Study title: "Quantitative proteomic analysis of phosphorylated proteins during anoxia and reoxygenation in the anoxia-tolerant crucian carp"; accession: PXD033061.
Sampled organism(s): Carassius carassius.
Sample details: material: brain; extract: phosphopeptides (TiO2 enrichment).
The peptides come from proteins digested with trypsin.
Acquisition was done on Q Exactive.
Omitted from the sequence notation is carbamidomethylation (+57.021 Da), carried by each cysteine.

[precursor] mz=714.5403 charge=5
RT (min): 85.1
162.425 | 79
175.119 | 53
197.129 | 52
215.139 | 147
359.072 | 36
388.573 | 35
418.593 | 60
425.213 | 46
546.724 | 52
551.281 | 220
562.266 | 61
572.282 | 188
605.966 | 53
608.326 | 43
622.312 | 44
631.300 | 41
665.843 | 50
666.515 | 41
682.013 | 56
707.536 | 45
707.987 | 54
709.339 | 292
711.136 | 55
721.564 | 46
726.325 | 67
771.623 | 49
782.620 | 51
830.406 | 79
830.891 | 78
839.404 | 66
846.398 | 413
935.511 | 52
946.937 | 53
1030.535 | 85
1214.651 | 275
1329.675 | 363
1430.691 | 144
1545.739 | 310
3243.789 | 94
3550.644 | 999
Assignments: {"175.119": "y1+", "215.139": "a2+", "425.213": "y3+", "551.281": "y9++", "562.266": "b5-H2O+", "572.282": "y4+", "631.300": "b11-NH3++", "709.339": "y5+", "711.136": "precursor-NH3^5", "830.406": "y14++", "846.398": "y6+", "946.937": "b16-NH3++", "1030.535": "y8+", "1214.651": "y10+", "1329.675": "y11+", "1545.739": "y13+"}
Interpretation: ELEAHLDKLDNEKNEMNDTDIAALHHFYSR
Assignment confidence: 0.90
Bonds covered: 11 of 29
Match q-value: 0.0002
Source protein: [histone H3]-lysine(4) N-trimethyltransferase (smyd2a, A0A6P6R8S3)
Protein positions: 133-162
Stretches of unproven order: E1-M16, D18-T19, A23-L24, Y28-S29